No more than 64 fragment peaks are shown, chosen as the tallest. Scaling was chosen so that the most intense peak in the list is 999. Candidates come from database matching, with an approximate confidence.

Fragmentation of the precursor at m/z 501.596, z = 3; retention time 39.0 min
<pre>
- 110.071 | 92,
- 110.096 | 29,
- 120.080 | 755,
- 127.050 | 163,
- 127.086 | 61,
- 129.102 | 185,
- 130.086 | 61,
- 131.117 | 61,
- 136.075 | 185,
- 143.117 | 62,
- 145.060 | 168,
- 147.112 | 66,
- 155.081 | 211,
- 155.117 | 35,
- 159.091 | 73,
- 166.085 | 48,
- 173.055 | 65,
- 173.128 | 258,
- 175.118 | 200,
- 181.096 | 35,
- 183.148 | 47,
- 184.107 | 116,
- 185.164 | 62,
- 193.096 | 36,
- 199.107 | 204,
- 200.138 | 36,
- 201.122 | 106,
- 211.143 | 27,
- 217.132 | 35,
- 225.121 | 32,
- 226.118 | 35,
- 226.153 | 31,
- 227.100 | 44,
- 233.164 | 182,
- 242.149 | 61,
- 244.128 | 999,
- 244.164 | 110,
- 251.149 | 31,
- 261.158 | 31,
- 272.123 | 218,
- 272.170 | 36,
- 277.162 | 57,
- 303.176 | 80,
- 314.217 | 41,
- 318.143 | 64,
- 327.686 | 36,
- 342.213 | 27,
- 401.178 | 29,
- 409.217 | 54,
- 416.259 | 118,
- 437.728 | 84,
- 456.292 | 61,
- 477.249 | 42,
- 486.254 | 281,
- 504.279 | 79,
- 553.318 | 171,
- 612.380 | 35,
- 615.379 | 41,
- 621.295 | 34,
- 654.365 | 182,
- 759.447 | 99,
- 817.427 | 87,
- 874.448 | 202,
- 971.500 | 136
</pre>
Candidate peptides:
  (cam)-DVLFPGYTHLQR	strong
Elemental formula: C69H103N19O19
Theoretical neutral mass: 1501.7678 Da
Peak identities:
* 110.07 = Imm-H
* 120.08 = Imm-F
* 127.09 = internal PG-CO
* 136.08 = Imm-Y
* 145.06 = a1
* 155.08 = internal PG
* 173.06 = b1
* 175.12 = y1
* 233.16 = internal LF-CO
* 242.15 = internal LQ
* 244.13 = a2
* 251.15 = internal HL
* 261.16 = internal LF
* 272.12 = b2
* 277.16 = y4²⁺
* 303.18 = y2
* 318.14 = internal PGY
* 327.69 = y5²⁺
* 409.22 = y6²⁺
* 416.26 = y3
* 437.73 = y7²⁺
* 477.25 = y8-H2O²⁺
* 486.25 = y8²⁺
* 553.32 = y4
* 654.37 = y5
* 817.43 = y6
* 874.45 = y7
* 971.50 = y8

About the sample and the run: Sample conditions: genotype: wild type. The proteins had been digested by trypsin. Fragmentation was done with HCD.